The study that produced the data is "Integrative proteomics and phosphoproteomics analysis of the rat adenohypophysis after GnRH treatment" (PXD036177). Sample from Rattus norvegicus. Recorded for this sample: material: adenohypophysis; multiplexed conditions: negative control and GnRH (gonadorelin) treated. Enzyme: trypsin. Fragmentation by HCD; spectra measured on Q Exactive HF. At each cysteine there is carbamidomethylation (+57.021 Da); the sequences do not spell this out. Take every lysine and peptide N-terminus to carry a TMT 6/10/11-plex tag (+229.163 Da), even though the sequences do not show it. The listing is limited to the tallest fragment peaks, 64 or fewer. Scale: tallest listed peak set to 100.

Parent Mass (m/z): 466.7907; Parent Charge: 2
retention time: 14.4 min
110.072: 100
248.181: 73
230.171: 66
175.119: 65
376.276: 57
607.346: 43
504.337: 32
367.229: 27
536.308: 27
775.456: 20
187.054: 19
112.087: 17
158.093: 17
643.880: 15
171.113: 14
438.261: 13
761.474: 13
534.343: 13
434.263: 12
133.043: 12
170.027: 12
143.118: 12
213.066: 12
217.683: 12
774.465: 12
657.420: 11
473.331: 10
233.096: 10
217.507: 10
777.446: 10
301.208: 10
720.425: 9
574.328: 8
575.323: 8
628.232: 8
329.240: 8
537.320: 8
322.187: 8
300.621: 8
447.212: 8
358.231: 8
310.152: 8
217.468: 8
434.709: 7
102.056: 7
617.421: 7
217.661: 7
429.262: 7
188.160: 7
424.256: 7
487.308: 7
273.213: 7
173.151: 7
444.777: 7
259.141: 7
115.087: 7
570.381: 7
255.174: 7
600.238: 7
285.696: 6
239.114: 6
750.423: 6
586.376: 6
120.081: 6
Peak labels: immonium R-NH3 at 112.09, y1-NH3 at 158.09, y1 at 175.12, whole tag at 230.17, y2-NH3 at 259.14, a1 at 273.21, b1 at 301.21, b4 at 586.38, b5 at 657.42
Proposed peptide: AIATATR (confidence 85%)
Modified residues: only the fixed ones
Share of listed intensity explained: 20%
Neutral mass: 931.567 Da